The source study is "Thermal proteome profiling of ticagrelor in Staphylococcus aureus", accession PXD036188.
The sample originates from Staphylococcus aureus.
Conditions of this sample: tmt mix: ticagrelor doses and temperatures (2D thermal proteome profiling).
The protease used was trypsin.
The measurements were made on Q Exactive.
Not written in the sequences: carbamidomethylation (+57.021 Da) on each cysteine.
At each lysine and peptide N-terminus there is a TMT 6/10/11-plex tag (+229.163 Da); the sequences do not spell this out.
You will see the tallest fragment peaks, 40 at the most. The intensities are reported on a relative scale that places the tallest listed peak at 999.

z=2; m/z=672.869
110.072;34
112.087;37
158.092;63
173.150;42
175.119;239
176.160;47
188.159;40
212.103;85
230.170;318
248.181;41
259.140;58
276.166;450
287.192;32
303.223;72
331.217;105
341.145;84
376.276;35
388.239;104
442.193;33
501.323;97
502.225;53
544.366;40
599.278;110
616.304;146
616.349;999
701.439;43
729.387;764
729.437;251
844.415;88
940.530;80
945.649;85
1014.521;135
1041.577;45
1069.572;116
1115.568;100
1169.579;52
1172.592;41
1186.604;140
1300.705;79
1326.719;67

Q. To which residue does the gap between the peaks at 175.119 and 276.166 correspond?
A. It works out to 101.047, which fits threonine (T) (residue mass 101.048).

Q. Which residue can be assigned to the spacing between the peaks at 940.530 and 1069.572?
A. Taking the difference yields 129.042, in agreement with glutamate (E), residue mass 129.043.

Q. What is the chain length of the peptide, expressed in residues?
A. Length: 10 residues.

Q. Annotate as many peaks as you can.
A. {"y1 +R": 175.119, "y2 +T": 276.166, "y5 +PNE": 616.304, "y6 +L": 729.387, "y7 +D": 844.415, "y9 +GI": 1014.521, "b1 +T": 331.217, "b2 +G": 388.239, "b3 +I": 501.323, "b4 +D": 616.349, "b5 +L": 729.437, "b7 +PN": 940.530, "b8 +E": 1069.572, "y1-NH3": 158.092, "y2-NH3": 259.140, "y4-NH3": 502.225, "y5-NH3": 599.278, "a1": 303.223, "a5": 701.439, "a8": 1041.577, "internal-PN": 212.103, "internal-PNE": 341.145, "internal-PNET": 442.193, "imm. R-NH3": 112.087, "cleaved tag": 230.170}

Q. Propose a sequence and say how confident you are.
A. TGIDLPNETR
Match confidence: 99%

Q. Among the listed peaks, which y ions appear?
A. y1, y2, y5, y6, y7 and y9.

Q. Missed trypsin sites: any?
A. No missed cleavages.

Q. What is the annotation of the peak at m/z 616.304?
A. Ion: y5. m/z: 616.304. Corresponds to the last 5 residues (PNETR), charge 1+.